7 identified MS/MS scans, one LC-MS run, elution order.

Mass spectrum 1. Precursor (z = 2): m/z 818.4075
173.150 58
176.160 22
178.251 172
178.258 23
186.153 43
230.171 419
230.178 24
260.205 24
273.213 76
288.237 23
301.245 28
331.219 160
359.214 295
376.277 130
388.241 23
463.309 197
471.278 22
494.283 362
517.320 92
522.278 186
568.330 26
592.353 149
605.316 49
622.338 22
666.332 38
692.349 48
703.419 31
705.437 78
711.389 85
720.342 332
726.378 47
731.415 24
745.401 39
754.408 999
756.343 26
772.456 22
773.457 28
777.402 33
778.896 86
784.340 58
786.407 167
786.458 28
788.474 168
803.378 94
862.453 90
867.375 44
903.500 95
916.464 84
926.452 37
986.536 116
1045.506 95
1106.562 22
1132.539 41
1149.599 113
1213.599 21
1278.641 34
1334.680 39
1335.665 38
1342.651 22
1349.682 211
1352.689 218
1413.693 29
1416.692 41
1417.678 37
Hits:
#1 (tmt)-EYM(ox)DM(ox)IESK(tmt) (confidence 0.99)
Share of listed intensity explained: 45%
Marked peaks:
173.150 58 ?
176.160 22 ?
178.251 172 ?
178.258 23 ?
186.153 43 ?
230.171 419 cleaved tag
230.178 24 ?
260.205 24 ?
273.213 76 ?
288.237 23 ?
301.245 28 ?
331.219 160 a1
359.214 295 b1
376.277 130 y1
388.241 23 ?
463.309 197 y2
471.278 22 ?
494.283 362 a2
517.320 92 ?
522.278 186 b2
568.330 26 ?
592.353 149 y3
605.316 49 b3-CH4SO
622.338 22 ?
666.332 38 ?
692.349 48 ?
703.419 31 ?
705.437 78 y4
711.389 85 ?
720.342 332 b4-CH4SO
726.378 47 ?
731.415 24 ?
745.401 39 ?
754.408 999 ?
756.343 26 a4
772.456 22 ?
773.457 28 ?
777.402 33 ?
778.896 86 ?
784.340 58 b4
786.407 167 precursor-CH4SO(2+)
786.458 28 ?
788.474 168 y5-CH4SO
803.378 94 ?
862.453 90 ?
867.375 44 b5-CH4SO
903.500 95 y6-CH4SO
916.464 84 ?
926.452 37 ?
986.536 116 ?
1045.506 95 ?
1106.562 22 ?
1132.539 41 ?
1149.599 113 ?
1213.599 21 y8-CH4SO
1278.641 34 ?
1334.680 39 ?
1335.665 38 ?
1342.651 22 ?
1349.682 211 ?
1352.689 218 ?
1413.693 29 ?
1416.692 41 ?
1417.678 37 ?

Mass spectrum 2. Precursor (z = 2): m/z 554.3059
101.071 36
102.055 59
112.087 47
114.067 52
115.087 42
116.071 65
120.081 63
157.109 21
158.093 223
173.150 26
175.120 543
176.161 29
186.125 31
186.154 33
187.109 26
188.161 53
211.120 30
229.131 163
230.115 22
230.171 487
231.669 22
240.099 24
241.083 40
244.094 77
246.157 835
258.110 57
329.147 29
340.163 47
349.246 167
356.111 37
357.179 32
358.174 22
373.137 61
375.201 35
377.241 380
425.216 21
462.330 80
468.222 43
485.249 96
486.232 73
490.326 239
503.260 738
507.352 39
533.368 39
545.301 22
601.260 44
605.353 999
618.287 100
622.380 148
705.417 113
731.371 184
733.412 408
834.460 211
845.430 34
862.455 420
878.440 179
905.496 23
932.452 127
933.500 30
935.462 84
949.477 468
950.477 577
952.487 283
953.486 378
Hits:
#1 (tmt)-FIDQEAR (confidence 0.99)
Share of listed intensity explained: 71%
Marked peaks:
101.071 36 imm(Q)
102.055 59 imm(E)
112.087 47 imm(R-NH3)
114.067 52 ?
115.087 42 ?
116.071 65 ?
120.081 63 imm(F)
157.109 21 y1-H2O
158.093 223 y1-NH3
173.150 26 ?
175.120 543 y1
176.161 29 ?
186.125 31 ?
186.154 33 ?
187.109 26 ?
188.161 53 ?
211.120 30 ?
229.131 163 y2-NH3
230.115 22 QE-CO internal
230.171 487 cleaved tag
231.669 22 ?
240.099 24 QE-H2O internal
241.083 40 ?
244.094 77 DQ internal
246.157 835 y2
258.110 57 QE internal
329.147 29 QEA internal
340.163 47 ?
349.246 167 a1
356.111 37 ?
357.179 32 IDQ internal
358.174 22 y3-NH3
373.137 61 DQE internal
375.201 35 y3
377.241 380 b1
425.216 21 ?
462.330 80 a2
468.222 43 ?
485.249 96 y4-H2O
486.232 73 y4-NH3
490.326 239 b2
503.260 738 y4
507.352 39 ?
533.368 39 ?
545.301 22 precursor-H2O(2+)
601.260 44 y5-NH3
605.353 999 b3
618.287 100 y5
622.380 148 ?
705.417 113 a4
731.371 184 y6
733.412 408 b4
834.460 211 a5
845.430 34 b5-NH3
862.455 420 b5
878.440 179 ?
905.496 23 a6
932.452 127 ?
933.500 30 b6
935.462 84 ?
949.477 468 ?
950.477 577 ?
952.487 283 ?
953.486 378 ?

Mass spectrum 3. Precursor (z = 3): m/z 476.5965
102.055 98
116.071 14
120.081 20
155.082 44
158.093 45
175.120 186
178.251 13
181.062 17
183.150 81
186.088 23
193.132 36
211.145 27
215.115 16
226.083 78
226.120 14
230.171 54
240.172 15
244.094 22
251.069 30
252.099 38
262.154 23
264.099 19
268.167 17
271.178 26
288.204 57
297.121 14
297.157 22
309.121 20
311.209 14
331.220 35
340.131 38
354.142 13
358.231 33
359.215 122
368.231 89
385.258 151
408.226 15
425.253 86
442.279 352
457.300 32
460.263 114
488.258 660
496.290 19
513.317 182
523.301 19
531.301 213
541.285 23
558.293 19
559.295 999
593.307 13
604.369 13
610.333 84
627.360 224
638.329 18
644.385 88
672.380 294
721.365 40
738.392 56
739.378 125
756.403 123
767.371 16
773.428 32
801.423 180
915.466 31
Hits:
#1 (tmt)-EEAIENAGPIR (confidence 0.99)
Share of listed intensity explained: 90%
Marked peaks:
102.055 98 imm(E)
116.071 14 ?
120.081 20 ?
155.082 44 GP internal
158.093 45 y1-NH3
175.120 186 y1
178.251 13 ?
181.062 17 ?
183.150 81 PI-CO internal
186.088 23 NA internal
193.132 36 y3(2+)
211.145 27 PI internal
215.115 16 ?
226.083 78 EN-H2O internal
226.120 14 AGP internal
230.171 54 cleaved tag
240.172 15 ?
244.094 22 EN internal
251.069 30 ?
252.099 38 ?
262.154 23 ?
264.099 19 ?
268.167 17 GPI internal
271.178 26 y2-NH3
288.204 57 y2
297.121 14 ?
297.157 22 ?
309.121 20 ?
311.209 14 ?
331.220 35 a1
340.131 38 ?
354.142 13 ?
358.231 33 ?
359.215 122 b1
368.231 89 y3-NH3
385.258 151 y3
408.226 15 ?
425.253 86 y4-NH3
442.279 352 y4
457.300 32 ?
460.263 114 a2
488.258 660 b2
496.290 19 y5-NH3
513.317 182 y5
523.301 19 ?
531.301 213 a3
541.285 23 b3-H2O
558.293 19 ?
559.295 999 b3
593.307 13 ?
604.369 13 ?
610.333 84 y6-NH3
627.360 224 y6
638.329 18 ?
644.385 88 a4
672.380 294 b4
721.365 40 ?
738.392 56 y7-H2O
739.378 125 y7-NH3
756.403 123 y7
767.371 16 ?
773.428 32 a5
801.423 180 b5
915.466 31 b6

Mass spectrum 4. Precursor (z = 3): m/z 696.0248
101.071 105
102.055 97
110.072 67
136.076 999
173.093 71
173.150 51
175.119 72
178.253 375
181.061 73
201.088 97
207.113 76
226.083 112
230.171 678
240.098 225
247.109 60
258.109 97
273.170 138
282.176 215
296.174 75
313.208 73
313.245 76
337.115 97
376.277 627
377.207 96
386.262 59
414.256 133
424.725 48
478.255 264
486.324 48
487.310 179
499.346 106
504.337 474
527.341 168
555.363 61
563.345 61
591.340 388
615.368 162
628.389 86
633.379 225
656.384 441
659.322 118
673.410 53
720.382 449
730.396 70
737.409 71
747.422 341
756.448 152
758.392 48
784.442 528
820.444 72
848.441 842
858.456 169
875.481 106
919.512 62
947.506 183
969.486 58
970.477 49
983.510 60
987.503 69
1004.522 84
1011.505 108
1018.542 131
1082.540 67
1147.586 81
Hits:
#1 (tmt)-M(ox)TIEQYAEQNEQK(tmt) (confidence 0.99)
Share of listed intensity explained: 78%
Marked peaks:
101.071 105 imm(Q)
102.055 97 imm(E)
110.072 67 ?
136.076 999 imm(Y)
173.093 71 AE-CO internal
173.150 51 ?
175.119 72 ?
178.253 375 ?
181.061 73 ?
201.088 97 AE internal
207.113 76 ?
226.083 112 ?
230.171 678 cleaved tag
240.098 225 EQ-H2O internal
247.109 60 ?
258.109 97 EQ internal
273.170 138 ?
282.176 215 ?
296.174 75 ?
313.208 73 ?
313.245 76 ?
337.115 97 ?
376.277 627 y1
377.207 96 b1
386.262 59 ?
414.256 133 b2-CH4SO
424.725 48 ?
478.255 264 b2
486.324 48 y2-H2O
487.310 179 y2-NH3
499.346 106 ?
504.337 474 y2
527.341 168 b3-CH4SO
555.363 61 ?
563.345 61 a3
591.340 388 b3
615.368 162 y3-H2O
628.389 86 ?
633.379 225 y3
656.384 441 b4-CH4SO
659.322 118 ?
673.410 53 ?
720.382 449 b4
730.396 70 y4-NH3
737.409 71 ?
747.422 341 y4
756.448 152 ?
758.392 48 ?
784.442 528 b5-CH4SO
820.444 72 a5
848.441 842 b5
858.456 169 y5-NH3
875.481 106 y5
919.512 62 ?
947.506 183 b6-CH4SO
969.486 58 ?
970.477 49 ?
983.510 60 a6
987.503 69 y6-NH3
1004.522 84 y6
1011.505 108 b6
1018.542 131 b7-CH4SO
1082.540 67 b7
1147.586 81 b8-CH4SO

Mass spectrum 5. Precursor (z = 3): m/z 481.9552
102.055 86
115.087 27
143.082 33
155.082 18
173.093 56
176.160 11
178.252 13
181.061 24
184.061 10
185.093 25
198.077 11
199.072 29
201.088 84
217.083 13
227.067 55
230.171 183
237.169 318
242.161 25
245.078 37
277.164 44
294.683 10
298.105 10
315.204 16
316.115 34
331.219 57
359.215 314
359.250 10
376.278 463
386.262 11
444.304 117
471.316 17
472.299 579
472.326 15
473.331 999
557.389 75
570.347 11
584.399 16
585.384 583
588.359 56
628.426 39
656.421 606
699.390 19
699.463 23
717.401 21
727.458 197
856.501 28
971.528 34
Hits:
#1 (tmt)-EIIAAEDPK(tmt) (confidence 0.99)
Share of listed intensity explained: 95%
Marked peaks:
102.055 86 imm(E)
115.087 27 AA-CO internal
143.082 33 AA internal
155.082 18 ?
173.093 56 AE-CO internal
176.160 11 ?
178.252 13 ?
181.061 24 ?
184.061 10 ?
185.093 25 ?
198.077 11 ?
199.072 29 ?
201.088 84 AE internal
217.083 13 ED-CO internal
227.067 55 ED-H2O internal
230.171 183 cleaved tag
237.169 318 y2(2+)
242.161 25 ?
245.078 37 ED internal
277.164 44 ?
294.683 10 y3(2+)
298.105 10 AED-H2O internal
315.204 16 ?
316.115 34 AED internal
331.219 57 a1
359.215 314 b1
359.250 10 y1-NH3
376.278 463 y1
386.262 11 ?
444.304 117 a2
471.316 17 ?
472.299 579 b2
472.326 15 ?
473.331 999 y2
557.389 75 a3
570.347 11 y3-H2O
584.399 16 ?
585.384 583 b3
588.359 56 y3
628.426 39 a4
656.421 606 b4
699.390 19 y4-H2O
699.463 23 a5
717.401 21 y4
727.458 197 b5
856.501 28 b6
971.528 34 b7

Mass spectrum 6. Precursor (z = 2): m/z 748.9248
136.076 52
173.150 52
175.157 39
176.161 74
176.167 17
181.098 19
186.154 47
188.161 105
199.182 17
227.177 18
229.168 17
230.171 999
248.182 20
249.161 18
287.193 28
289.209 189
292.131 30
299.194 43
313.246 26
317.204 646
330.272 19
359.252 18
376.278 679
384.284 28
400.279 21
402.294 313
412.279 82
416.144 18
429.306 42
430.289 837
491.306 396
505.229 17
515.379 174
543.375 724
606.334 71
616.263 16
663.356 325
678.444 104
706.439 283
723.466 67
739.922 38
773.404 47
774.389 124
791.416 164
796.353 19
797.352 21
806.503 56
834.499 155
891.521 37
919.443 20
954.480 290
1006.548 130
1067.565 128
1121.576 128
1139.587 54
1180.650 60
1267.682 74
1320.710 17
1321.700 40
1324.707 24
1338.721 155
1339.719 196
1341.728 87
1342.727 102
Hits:
#1 (tmt)-SLLYQGDDK(tmt) (confidence 0.99)
Share of listed intensity explained: 83%
Marked peaks:
136.076 52 imm(Y)
173.150 52 ?
175.157 39 ?
176.161 74 ?
176.167 17 ?
181.098 19 ?
186.154 47 ?
188.161 105 ?
199.182 17 LL-CO internal
227.177 18 LL internal
229.168 17 ?
230.171 999 cleaved tag
248.182 20 ?
249.161 18 ?
287.193 28 ?
289.209 189 a1
292.131 30 YQ internal
299.194 43 ?
313.246 26 ?
317.204 646 b1
330.272 19 ?
359.252 18 y1-NH3
376.278 679 y1
384.284 28 ?
400.279 21 ?
402.294 313 a2
412.279 82 b2-H2O
416.144 18 QGDD internal
429.306 42 ?
430.289 837 b2
491.306 396 y2
505.229 17 ?
515.379 174 a3
543.375 724 b3
606.334 71 y3
616.263 16 ?
663.356 325 y4
678.444 104 a4
706.439 283 b4
723.466 67 ?
739.922 38 precursor-H2O(2+)
773.404 47 y5-H2O
774.389 124 y5-NH3
791.416 164 y5
796.353 19 ?
797.352 21 ?
806.503 56 a5
834.499 155 b5
891.521 37 b6
919.443 20 ?
954.480 290 y6
1006.548 130 b7
1067.565 128 y7
1121.576 128 b8
1139.587 54 ?
1180.650 60 y8
1267.682 74 ?
1320.710 17 ?
1321.700 40 ?
1324.707 24 ?
1338.721 155 ?
1339.719 196 ?
1341.728 87 ?
1342.727 102 ?

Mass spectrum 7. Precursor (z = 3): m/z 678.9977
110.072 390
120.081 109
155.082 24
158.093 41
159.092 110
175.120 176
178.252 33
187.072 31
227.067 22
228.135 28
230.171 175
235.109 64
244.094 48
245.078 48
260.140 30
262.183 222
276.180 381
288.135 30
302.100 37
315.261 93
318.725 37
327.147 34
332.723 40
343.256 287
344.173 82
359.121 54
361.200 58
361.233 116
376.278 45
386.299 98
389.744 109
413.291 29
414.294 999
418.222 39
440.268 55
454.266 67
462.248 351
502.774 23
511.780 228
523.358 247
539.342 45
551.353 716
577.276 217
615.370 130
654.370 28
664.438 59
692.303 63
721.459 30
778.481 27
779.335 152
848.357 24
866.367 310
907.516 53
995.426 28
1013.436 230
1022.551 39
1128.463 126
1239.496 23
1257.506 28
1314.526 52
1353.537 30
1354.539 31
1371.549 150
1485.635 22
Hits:
#1 (tmt)-LAHLGGEDFSSDDTWR (confidence 0.99)
Share of listed intensity explained: 90%
Marked peaks:
110.072 390 imm(H)
120.081 109 imm(F)
155.082 24 ?
158.093 41 y1-NH3
159.092 110 imm(W)
175.120 176 y1
178.252 33 ?
187.072 31 GE internal
227.067 22 ED-H2O internal
228.135 28 LGG internal
230.171 175 cleaved tag
235.109 64 FS internal
244.094 48 GGE internal
245.078 48 ED internal
260.140 30 TW-CO internal
262.183 222 ?
276.180 381 b3(2+)
288.135 30 TW internal
302.100 37 GED internal
315.261 93 a1
318.725 37 ?
327.147 34 ?
332.723 40 b4(2+)
343.256 287 b1
344.173 82 y2-NH3
359.121 54 GGED internal
361.200 58 y2
361.233 116 b5(2+)
376.278 45 ?
386.299 98 a2
389.744 109 b6(2+)
413.291 29 ?
414.294 999 b2
418.222 39 ?
440.268 55 ?
454.266 67 b7(2+)
462.248 351 y3
502.774 23 b8-H2O(2+)
511.780 228 b8(2+)
523.358 247 a3
539.342 45 ?
551.353 716 b3
577.276 217 y4
615.370 130 ?
654.370 28 ?
664.438 59 b4
692.303 63 y5
721.459 30 b5
778.481 27 b6
779.335 152 y6
848.357 24 y7-H2O
866.367 310 y7
907.516 53 b7
995.426 28 y8-H2O
1013.436 230 y8
1022.551 39 b8
1128.463 126 y9
1239.496 23 y10-H2O
1257.506 28 y10
1314.526 52 y11
1353.537 30 y12-H2O
1354.539 31 y12-H2O+i
1371.549 150 y12
1485.635 22 ?

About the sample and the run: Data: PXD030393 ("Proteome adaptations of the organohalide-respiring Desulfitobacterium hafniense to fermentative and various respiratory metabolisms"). The sample is from Desulfitobacterium hafniense DCB-2. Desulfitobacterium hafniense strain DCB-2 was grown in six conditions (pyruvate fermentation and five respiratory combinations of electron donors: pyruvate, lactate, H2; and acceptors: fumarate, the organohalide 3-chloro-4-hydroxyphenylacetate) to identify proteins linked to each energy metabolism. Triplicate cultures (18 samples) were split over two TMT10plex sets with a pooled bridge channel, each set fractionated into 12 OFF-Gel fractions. Sample details: strain: DCB-2; material: cells; extract: OFF-Gel peptide fraction; fraction: 01. Proteins were cut into peptides with trypsin. The peptide ions were fragmented by HCD; the mass spectrometer was Orbitrap Fusion Lumos.